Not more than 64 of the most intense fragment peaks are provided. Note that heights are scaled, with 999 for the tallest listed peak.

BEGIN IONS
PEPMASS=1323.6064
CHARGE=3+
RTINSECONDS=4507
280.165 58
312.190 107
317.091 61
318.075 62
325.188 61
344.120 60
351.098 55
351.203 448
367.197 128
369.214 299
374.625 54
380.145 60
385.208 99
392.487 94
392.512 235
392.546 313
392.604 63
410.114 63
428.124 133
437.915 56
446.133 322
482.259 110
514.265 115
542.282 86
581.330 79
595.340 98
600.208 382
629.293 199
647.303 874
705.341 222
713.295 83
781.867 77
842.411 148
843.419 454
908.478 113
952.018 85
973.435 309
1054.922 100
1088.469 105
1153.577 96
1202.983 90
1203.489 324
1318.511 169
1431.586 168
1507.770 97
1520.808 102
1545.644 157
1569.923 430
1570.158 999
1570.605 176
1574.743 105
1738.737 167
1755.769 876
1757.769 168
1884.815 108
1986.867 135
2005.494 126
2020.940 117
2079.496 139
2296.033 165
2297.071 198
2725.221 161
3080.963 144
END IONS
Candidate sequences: {"C(pyrocam)SSQPGLTYDPVPSLSPITTEPINLDDDMHAEQTEK": "40%"}
Observed mass: 3967.797 Da
Matched peaks: internal PIT = 312.190, b3 = 318.075, internal PIN = 325.188, internal PGLT = 369.214, internal TYD = 380.145, internal PSLS = 385.208, b4-H2O = 428.124, b4 = 446.133, internal PSLSP = 482.259, internal PITTE = 542.282, internal PVPSLS = 581.330, internal PSLSPI = 595.340, b6 = 600.208, internal PGLTYD = 647.303, y6 = 705.341, b7 = 713.295, y7 = 842.411, y8 = 973.435, y9 = 1088.469, y10 = 1203.489, y11 = 1318.511, y12 = 1431.586, y13 = 1545.644, y15-NH3 = 1738.737, y15 = 1755.769, y16 = 1884.815, y20 = 2297.071

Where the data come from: The sample was obtained from Schistosoma mansoni. Experimental condition: material: esophageal fragment; time: adult, 45 days after mouse infection. The protein sample was treated with trypsin for digestion.